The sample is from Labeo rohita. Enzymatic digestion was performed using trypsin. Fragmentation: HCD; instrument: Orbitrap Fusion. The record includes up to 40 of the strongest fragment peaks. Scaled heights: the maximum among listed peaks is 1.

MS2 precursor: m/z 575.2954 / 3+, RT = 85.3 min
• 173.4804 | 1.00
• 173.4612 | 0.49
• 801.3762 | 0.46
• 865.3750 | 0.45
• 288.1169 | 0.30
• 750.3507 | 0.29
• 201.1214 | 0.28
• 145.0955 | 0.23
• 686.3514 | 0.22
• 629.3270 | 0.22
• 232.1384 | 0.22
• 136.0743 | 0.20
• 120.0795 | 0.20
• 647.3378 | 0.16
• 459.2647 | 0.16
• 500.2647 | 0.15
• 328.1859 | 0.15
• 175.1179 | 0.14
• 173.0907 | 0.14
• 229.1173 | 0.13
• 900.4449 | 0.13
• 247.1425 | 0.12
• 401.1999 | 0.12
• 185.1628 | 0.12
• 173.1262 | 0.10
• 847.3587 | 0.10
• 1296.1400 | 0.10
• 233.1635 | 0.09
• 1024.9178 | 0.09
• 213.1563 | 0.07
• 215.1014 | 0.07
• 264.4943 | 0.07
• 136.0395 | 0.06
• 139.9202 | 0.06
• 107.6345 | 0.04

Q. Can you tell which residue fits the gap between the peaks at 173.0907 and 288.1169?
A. Gap of 115.0262 observed, consistent with residue mass 115.0269 for aspartate (D).

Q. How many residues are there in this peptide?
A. The peptide has 16 residues.

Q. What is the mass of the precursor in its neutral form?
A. Result 1722.864 Da; calc: (m/z − 1.00728) × 3.

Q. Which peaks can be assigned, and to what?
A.
ion	m/z
y8-CH4SO	801.3762
y8	865.3750
b3	288.1169
y7	750.3507
int DI-CO	201.1214
a2	145.0955
y7-CH4SO	686.3514
b6-H2O	629.3270
y2	232.1384
imm. F	120.0795
b6	647.3378
y4	459.2647
b5	500.2647
int DIV	328.1859
y1	175.1179
b2	173.0907
int DI	229.1173
y9-CH4SO	900.4449
int VF	247.1425
b4	401.1999
int IV-CO	185.1628
y8-H2O	847.3587
int IV	213.1563
int VD	215.1014

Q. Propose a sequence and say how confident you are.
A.
* TADIVFLVDGSM(+15.99)NLGR (almost certain)

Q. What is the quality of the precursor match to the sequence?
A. Since the calculated m/z is 575.2943, the error works out to +1.9 ppm.

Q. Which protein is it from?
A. Collagen alpha-3(VI) chain-like protein (ROHU_018803, A0A498NB91), residues 3451 to 3466 (other genes whose proteins hold it: 1).